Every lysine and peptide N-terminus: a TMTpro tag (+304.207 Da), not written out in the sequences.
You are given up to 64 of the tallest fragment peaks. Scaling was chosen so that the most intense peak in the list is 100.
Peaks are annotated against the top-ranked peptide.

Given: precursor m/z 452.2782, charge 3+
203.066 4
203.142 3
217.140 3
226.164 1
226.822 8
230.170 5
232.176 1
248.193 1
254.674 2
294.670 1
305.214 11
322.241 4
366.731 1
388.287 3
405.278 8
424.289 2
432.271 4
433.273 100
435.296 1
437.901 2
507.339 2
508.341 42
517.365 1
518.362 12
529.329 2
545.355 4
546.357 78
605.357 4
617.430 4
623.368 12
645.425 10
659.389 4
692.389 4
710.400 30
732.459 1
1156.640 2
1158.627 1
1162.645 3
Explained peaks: 226.164 (y1^2+ +K), 508.341 (y2 +G), 254.674 (y2^2+), 623.368 (y3 +D), 710.400 (y4 +S), 433.273 (b1 +Q), 546.357 (b2 +L), 645.425 (b3 +V), 732.459 (b4 +S), 605.357 (y3-H2O), 692.389 (y4-H2O), 529.329 (b2-NH3), 405.278 (a1), 518.362 (a2), 617.430 (a3), 203.066 (internal-SD), 305.214 (tag ion)
Assignment: QLVSDGK [near certain, 99%]
Theoretical neutral mass: 1353.8113 Da
Error: +1.1 ppm
Explained intensity: 85%
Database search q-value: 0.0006
Organism: Bdellovibrio bacteriovorus
Residues the ladder does not order: none

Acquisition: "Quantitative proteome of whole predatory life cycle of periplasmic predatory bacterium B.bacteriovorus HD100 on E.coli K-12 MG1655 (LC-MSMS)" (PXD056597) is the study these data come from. Biological source: Bdellovibrio bacteriovorus HD100. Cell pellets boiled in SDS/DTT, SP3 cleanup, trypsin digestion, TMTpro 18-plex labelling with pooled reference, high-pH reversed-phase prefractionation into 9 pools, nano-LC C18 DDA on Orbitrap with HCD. Sample details: strain: HD100 and K-12 MG1655; material: cell pellet; genotype: wild type; medium: Ca/HEPES buffer. Enzyme used for proteolysis: trypsin. What were the spectra measured on? Orbitrap Fusion Lumos.